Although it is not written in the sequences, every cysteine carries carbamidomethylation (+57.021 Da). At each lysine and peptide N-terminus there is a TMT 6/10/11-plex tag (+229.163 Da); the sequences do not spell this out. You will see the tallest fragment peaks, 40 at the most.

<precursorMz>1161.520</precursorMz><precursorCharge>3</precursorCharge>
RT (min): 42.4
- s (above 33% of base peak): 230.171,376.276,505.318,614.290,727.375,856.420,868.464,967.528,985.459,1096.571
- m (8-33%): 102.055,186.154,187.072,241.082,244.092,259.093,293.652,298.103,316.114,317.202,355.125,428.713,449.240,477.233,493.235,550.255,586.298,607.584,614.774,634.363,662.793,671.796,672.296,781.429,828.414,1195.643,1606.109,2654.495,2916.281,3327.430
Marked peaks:
Imm-E: 102.055
int. EG: 187.072
tag ion: 230.171
int. EE-H2O: 241.082
int. EN: 244.092
int. EE: 259.093
int. EEG-H2O: 298.103
int. EEG: 316.114
b1: 317.202
y1: 376.276
b5^2: 428.713
a2: 449.240
b2: 477.233
b6^2: 493.235
y2: 505.318
b8^2: 550.255
a3: 586.298
b3: 614.290
b9^2: 614.774
y3: 634.363
b10-H2O^2: 662.793
b10^2: 671.796
b10^2+i: 672.296
b4: 727.375
y4: 781.429
b5: 856.420
y5: 868.464
y6: 967.528
b6: 985.459
y7: 1096.571
y8: 1195.643
Best match: SCHLEEGGENGEEGGEEEEVEVSFEEK
Assignment confidence: 99%
Modifications: only the fixed ones; Elemental formula: C138[13C]8H222N34[15N]2O60S; Calculated monoisotopic mass: 3481.5357 Da; Share of listed intensity explained: 91%; Bonds covered: 17 of 26; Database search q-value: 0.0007; Protein: Ryanodine receptor 1 (Ryr1, E9PZQ0); Position in protein: 3733-3759; Organism: Mus musculus; Order not fixed by the main ion series: G11-E19

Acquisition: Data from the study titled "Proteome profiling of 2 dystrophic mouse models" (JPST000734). Species of origin: Mus musculus. Conditions of this sample: strain: C57BL/6 background; material: tibialis anterior muscle; health: mixed: healthy and Duchenne muscular dystrophy models; time: 80 weeks of age; multiplexed genotypes: wild type, mdx, mdx52 (3 mice each); fraction: IEF fraction 08. Cleavage enzyme: trypsin. MS/MS on Q Exactive, fragmentation by HCD.